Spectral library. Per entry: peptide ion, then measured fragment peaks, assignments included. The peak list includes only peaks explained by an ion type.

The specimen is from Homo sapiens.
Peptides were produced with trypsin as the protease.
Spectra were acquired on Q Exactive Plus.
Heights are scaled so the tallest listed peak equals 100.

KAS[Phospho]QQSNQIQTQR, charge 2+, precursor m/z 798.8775
[175.119,6.3] [y1],
[183.112,3.3] [b2-NH3],
[200.139,12.0] [b2],
[269.162,2.7] [b3-H3PO4],
[303.176,3.9] [y2],
[404.225,6.1] [y3],
[532.284,12.7] [y4],
[645.366,6.1] [y5],
[749.887,100.0] [prec-H3PO4++],
[974.499,19.6] [y8],
[1102.556,10.7] [y9],
[1230.613,18.0] [y10],
[1299.638,25.6] [y11-H3PO4],
[1370.671,8.6] [y12-H3PO4]
Certainty: secure

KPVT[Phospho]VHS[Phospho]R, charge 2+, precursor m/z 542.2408
[175.118,52.9] [y1],
[226.153,12.6] [b2],
[371.687,30.3] [b6++],
[506.234,61.0] [b4],
[605.302,100.0] [b5],
[742.364,79.0] [b6]
Certainty: probable
Lower-ranked matches: PKVT[Phospho]VHS[Phospho]R - outside chance

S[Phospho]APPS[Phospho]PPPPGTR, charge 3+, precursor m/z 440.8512
[141.066,10.5] [b2-H3PO4],
[175.119,11.2] [y1],
[238.117,11.4] [b3-H3PO4],
[333.188,10.7] [y3],
[362.109,9.9] [internal-PPS[Phospho]],
[413.212,8.2] [y4-NH3],
[430.240,100.0] [y4],
[527.293,38.6] [y5],
[599.222,8.9] [b6-H3PO4],
[624.343,9.3] [y6],
[721.401,10.0] [y7]
Certainty: secure